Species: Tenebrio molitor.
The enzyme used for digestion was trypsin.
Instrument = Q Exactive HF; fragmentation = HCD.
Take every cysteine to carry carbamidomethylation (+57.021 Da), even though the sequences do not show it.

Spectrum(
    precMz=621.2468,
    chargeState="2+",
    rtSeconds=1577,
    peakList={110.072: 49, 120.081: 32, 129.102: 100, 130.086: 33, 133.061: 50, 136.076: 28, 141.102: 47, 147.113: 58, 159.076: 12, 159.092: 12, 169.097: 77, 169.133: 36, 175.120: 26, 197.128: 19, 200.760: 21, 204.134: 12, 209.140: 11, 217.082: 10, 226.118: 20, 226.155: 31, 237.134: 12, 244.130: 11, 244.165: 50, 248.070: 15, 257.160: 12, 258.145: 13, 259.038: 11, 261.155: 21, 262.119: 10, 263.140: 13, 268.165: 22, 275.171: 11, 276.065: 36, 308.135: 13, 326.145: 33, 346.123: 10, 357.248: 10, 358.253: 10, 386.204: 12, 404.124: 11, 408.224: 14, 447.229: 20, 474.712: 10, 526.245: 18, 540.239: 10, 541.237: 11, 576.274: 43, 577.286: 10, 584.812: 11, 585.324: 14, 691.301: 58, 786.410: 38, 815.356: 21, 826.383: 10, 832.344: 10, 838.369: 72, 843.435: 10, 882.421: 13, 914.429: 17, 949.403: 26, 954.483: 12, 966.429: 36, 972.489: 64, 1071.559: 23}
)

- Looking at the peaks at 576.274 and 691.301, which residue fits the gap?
  A residue mass of 115.027, that of aspartate (D), matches the observed gap of 115.027.

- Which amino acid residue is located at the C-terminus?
  It is arginine (R).

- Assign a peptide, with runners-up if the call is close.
  1. DCQFDENTGR (99%)

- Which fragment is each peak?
  175.12 is y(1) +R, 447.23 is y(4) +NTG, 576.27 is y(5) +E, 691.30 is y(6) +D, 838.37 is y(7) +F, 966.43 is y(8) +Q, 276.07 is b(2) +DC, 404.12 is b(3) +Q, 949.40 is y(8)-17, 474.71 is y(8)-18^2+, 248.07 is a(2), 120.08 is imm. F
Apparently also in the isolation window: TSHVDYEFNK, 2+, precursor 620.29. Ions: 147.11 is y(1), 261.16 is y(2), 326.15 is b(3), 408.22 is y(3), 540.24 is b(5), 815.36 is y(6), 832.34 is b(7), 914.43 is y(7)